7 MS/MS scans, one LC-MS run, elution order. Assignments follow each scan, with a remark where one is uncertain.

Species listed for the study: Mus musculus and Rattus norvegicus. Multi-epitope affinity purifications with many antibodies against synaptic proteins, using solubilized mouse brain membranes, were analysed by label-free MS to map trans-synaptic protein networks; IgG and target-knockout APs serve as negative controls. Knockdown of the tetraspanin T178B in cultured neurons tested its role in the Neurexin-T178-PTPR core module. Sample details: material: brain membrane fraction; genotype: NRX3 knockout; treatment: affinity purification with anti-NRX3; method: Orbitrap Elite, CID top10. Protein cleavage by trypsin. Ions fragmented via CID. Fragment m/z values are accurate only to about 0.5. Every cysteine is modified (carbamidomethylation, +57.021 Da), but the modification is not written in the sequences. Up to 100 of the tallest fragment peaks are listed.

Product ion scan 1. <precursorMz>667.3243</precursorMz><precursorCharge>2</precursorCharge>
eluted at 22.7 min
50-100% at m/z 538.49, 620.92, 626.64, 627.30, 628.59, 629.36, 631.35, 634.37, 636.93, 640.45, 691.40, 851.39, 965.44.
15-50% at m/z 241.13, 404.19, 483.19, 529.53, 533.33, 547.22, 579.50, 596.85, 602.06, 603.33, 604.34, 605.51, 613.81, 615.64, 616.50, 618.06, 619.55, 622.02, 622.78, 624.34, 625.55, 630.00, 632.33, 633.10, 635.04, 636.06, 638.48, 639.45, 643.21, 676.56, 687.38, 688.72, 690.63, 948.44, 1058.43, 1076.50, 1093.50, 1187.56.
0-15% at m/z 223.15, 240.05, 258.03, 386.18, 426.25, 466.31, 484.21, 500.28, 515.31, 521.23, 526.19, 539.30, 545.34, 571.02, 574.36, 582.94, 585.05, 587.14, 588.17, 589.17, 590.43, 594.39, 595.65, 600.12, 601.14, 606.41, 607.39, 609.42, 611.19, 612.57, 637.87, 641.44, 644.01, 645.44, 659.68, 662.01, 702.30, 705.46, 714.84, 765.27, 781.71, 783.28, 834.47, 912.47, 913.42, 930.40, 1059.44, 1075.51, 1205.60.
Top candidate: [Formyl]-IVQNCGTEKEK
Confidence in the match: 0.75
Next best: none close
What each peak is: {"b2-H2O": 223.15, "b2": 241.13, "y3": 404.19, "y7++": 426.25, "b4-NH3": 466.31, "b4 or y8++": 483.19, "y4-H2O": 515.31, "y4": 533.33, "y9++": 547.22, "y10++": 596.85, "y5": 634.37, "b5": 643.21, "b5 M+1": 644.01, "y6": 691.40, "y7": 851.39, "b8-H2O": 912.47, "b8": 930.40, "y8-NH3": 948.44, "y8": 965.44, "b9": 1058.43, "b9 M+1": 1059.44, "y9-H2O": 1075.51, "y9": 1093.50, "b10": 1187.56}

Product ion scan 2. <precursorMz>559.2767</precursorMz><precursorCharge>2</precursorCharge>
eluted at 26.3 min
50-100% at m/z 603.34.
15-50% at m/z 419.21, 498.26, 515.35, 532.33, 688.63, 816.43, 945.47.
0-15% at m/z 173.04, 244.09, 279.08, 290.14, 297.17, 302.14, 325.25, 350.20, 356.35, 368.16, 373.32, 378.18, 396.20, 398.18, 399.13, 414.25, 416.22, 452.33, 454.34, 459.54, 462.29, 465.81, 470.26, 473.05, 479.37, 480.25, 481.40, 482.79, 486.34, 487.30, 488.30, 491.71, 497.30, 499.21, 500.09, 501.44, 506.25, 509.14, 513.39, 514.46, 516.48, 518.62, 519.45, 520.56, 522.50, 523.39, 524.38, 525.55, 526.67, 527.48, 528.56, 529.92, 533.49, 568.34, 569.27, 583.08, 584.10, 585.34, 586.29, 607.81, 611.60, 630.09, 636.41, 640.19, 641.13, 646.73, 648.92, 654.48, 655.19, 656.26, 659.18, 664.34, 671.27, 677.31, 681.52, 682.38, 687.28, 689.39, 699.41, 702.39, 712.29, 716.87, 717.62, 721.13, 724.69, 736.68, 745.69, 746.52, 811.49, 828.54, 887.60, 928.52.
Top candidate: TAENVAIES[Formyl]R
Confidence in the match: 0.90
Next best: none close
Calculated monoisotopic mass: 1116.5411 Da
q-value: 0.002
What each peak is: {"b2": 173.04, "y2": 290.14, "b3": 302.14, "b4-NH3": 399.13, "b4": 416.22, "y3": 419.21, "a5": 487.30, "b5-H2O": 497.30, "b5-NH3": 498.26, "b5-NH3 M+1": 499.21, "b5": 515.35, "b5 M+1": 516.48, "y4": 532.33, "y4 M+1": 533.49, "b6-H2O": 568.34, "b6-NH3": 569.27, "y5-H2O": 585.34, "y5": 603.34, "b7-NH3": 682.38, "b7": 699.41, "y6": 702.39, "y7": 816.43, "y8-NH3": 928.52, "y8": 945.47}

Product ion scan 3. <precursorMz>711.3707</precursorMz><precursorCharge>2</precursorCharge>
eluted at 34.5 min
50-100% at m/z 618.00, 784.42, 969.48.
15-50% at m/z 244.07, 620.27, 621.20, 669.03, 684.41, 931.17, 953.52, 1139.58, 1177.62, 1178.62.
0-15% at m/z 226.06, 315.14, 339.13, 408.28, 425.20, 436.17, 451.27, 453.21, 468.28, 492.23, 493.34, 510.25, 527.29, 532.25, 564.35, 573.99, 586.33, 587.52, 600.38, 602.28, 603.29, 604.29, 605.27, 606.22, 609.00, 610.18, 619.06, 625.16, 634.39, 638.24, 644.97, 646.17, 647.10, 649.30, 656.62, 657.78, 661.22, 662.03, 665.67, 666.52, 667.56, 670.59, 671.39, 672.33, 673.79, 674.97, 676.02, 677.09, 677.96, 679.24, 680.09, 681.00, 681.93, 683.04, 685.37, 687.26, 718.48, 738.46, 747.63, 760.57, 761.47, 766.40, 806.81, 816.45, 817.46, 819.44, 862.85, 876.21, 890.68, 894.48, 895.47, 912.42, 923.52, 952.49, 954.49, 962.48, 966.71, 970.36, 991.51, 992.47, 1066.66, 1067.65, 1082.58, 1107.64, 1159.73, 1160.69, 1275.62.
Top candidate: not identified

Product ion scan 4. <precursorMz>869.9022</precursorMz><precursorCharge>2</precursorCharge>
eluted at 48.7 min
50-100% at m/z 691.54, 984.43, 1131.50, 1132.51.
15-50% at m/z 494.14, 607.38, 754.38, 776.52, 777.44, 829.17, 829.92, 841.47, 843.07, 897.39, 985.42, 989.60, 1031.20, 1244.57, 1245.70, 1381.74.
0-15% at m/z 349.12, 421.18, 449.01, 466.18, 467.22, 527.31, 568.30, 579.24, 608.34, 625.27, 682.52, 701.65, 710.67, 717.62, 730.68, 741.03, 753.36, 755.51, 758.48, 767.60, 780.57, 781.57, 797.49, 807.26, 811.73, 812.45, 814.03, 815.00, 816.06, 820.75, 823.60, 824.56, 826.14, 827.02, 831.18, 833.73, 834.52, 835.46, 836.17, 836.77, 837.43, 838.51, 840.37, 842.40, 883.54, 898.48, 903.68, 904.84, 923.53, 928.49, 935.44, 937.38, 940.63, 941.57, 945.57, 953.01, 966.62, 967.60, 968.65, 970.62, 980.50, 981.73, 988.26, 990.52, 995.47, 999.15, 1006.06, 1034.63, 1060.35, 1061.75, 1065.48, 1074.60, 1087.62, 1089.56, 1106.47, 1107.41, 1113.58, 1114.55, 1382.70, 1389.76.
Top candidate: ADAVHLFSGSQFESSR isolated at M+1
Confidence in the match: 0.90
Next best: none close
Calculated monoisotopic mass: 1736.8118 Da
What each peak is: {"y3": 349.12, "a5": 466.18, "b5": 494.14, "a6": 579.24, "b6": 607.38, "b6 M+1": 608.34, "y5": 625.27, "y12++": 691.54, "y13++": 741.03, "y6": 753.36, "b7": 754.38, "b7 M+1": 755.51, "y14++": 776.52, "y7": 840.37, "b8": 841.47, "b8 M+1": 842.40, "y8": 897.39, "b9": 898.48, "y9": 984.43, "b11": 1113.58, "y10": 1131.50, "y10 M+1": 1132.51, "y11": 1244.57, "y11 M+1": 1245.70, "y12": 1381.74, "y12 M+1": 1382.70, "b13": 1389.76}

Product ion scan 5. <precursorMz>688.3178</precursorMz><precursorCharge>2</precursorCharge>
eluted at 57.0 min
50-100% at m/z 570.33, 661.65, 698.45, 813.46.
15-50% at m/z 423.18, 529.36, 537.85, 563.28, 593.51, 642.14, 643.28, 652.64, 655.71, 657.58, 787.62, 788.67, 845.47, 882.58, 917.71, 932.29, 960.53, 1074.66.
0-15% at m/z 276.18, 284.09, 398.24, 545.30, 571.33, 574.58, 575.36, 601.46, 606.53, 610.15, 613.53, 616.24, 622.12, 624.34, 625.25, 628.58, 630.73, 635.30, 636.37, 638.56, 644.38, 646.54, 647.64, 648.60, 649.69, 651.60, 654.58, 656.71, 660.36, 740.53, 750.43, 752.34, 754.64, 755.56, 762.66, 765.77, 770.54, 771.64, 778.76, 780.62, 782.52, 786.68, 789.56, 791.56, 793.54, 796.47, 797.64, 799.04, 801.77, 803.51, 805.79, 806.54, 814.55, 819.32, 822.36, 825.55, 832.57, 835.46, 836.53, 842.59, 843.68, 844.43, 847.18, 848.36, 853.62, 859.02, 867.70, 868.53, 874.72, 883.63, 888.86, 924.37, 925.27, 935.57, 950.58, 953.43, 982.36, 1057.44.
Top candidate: [Formyl]-SGENFDKFFTR
Confidence in the match: 0.60
Next best: S[Formyl]GENFDKFFTR (confidence 0.25)
The peaks do not settle the modification site.
Protein match: Protein kinase C gamma type (Prkcg, P63318)
Location: 639-649
What each peak is, assuming the first: {"y2": 276.18, "b3-H2O": 284.09, "y3": 423.18, "y8++": 537.85, "b5": 563.28, "y4": 570.33, "y4 M+1": 571.33, "y5": 698.45, "y6-NH3": 796.47, "y6": 813.46, "y6 M+1": 814.55, "b8": 953.43, "y7": 960.53, "y8": 1074.66}

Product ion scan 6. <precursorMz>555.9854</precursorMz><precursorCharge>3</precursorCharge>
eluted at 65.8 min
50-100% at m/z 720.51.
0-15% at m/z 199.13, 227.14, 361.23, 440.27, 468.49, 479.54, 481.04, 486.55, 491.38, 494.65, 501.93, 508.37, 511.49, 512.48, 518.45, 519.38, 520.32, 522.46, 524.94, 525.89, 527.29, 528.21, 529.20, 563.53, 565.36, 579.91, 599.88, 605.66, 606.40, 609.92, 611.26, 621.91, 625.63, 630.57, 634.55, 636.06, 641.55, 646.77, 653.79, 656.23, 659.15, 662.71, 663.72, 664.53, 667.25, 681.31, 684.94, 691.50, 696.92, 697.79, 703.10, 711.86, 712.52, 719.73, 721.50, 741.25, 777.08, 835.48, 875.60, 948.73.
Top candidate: ILAGILHLGNVGFAS[Formyl]R
Confidence in the match: 0.85
Next best: none close
Calculated monoisotopic mass: 1664.9362 Da
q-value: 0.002
What each peak is: {"a2": 199.13, "b2": 227.14, "b10++": 501.93, "y15+++": 518.45, "y5": 565.36, "y11++": 599.88, "y12++": 656.23, "y13++": 684.94, "y14++": 720.51, "y15++": 777.08, "y8": 835.48}

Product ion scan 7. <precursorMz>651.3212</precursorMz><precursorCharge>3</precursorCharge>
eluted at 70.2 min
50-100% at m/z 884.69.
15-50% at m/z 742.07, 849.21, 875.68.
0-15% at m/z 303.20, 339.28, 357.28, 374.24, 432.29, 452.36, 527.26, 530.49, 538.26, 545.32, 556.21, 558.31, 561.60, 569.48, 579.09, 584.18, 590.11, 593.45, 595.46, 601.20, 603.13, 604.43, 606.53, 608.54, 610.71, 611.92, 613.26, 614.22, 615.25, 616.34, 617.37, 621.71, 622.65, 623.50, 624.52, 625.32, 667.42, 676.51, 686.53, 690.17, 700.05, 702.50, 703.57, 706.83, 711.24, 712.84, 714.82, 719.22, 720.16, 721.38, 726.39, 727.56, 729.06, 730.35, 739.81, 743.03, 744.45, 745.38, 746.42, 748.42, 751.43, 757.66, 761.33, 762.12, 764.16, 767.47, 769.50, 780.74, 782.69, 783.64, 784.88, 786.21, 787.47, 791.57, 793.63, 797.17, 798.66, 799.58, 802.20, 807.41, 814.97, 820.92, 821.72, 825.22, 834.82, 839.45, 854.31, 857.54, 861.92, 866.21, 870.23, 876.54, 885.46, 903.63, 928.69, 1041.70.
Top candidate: AIATLMS[Formyl]DEVFHDIAYK
Confidence in the match: 0.85
Next best: none close
Calculated monoisotopic mass: 1950.9397 Da
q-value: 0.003
What each peak is: {"b5-H2O": 452.36, "y15-H2O+++ or b6-NH3": 584.18, "b6": 601.20, "y11++": 676.51, "y12++": 742.07, "y13++": 798.66, "y14++": 849.21, "y15++": 884.69}